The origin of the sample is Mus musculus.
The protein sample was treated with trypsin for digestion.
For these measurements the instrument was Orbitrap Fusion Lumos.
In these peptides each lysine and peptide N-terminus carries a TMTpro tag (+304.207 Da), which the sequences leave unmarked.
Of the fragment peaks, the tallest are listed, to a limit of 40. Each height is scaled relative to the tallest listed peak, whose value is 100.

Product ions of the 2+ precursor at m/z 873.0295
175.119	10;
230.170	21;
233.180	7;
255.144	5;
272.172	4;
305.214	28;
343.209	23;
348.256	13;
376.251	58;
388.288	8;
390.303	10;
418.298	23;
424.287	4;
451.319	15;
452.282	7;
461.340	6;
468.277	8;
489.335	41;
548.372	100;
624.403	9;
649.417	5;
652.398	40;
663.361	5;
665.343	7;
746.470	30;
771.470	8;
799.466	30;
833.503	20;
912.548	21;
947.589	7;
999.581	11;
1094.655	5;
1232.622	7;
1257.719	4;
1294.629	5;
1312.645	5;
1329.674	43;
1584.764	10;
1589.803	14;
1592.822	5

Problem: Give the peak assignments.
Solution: {"y1": 451.319, "y2": 548.372, "y3": 649.417, "y4": 746.470, "y5": 833.503, "b1": 376.251, "b2": 489.335, "b3": 652.398, "b4": 799.466, "b5": 912.548, "b6": 999.581, "a1": 348.256, "a2": 461.340, "a3": 624.403, "a4": 771.470, "intact tag": 305.214}

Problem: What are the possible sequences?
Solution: ALYFISPTPK, probability 0.99

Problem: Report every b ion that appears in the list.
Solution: b1, b2, b3, b4, b5 and b6.